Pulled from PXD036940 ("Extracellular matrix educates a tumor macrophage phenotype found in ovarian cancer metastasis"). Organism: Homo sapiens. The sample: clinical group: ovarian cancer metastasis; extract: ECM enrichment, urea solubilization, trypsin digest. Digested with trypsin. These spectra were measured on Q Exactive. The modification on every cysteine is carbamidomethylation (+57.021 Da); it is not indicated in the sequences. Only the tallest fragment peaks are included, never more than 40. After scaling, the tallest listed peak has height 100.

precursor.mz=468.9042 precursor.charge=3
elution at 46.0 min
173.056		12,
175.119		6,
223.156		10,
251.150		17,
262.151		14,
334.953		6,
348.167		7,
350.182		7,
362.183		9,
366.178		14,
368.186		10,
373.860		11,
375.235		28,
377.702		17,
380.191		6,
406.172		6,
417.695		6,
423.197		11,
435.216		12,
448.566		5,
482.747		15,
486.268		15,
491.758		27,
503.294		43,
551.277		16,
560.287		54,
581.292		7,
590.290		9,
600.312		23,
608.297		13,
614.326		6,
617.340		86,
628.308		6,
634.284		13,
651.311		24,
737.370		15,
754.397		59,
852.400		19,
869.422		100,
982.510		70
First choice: (carb)-ELHLDHNQISR
How sure: fairly confident
Other contenders: none close
Theoretical neutral mass: 1403.6906 Da | Error: +0.1 ppm | Matched intensity: 86% | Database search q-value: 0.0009 | From protein: Fibromodulin (FMOD, Q06828) | Location: 180-190 | Taxon: Homo sapiens | Neutral mass: 1403.691 Da
Fragment assignments: {"b1": 173.06, "y1": 175.12, "int. LH-CO": 223.16, "int. LH": 251.15, "y2": 262.15, "int. HLD": 366.18, "y9³⁺": 373.86, "y3": 375.24, "y6²⁺": 377.70, "b3": 423.20, "y7²⁺": 435.22, "y8-H2O²⁺": 482.75, "y4-NH3": 486.27, "y8²⁺": 491.76, "y4": 503.29, "y9-H2O²⁺": 551.28, "y9²⁺": 560.29, "y5-NH3": 600.31, "y5": 617.34, "b5": 651.31, "y6-NH3": 737.37, "y6": 754.40, "y7-NH3": 852.40, "y7": 869.42, "y8": 982.51}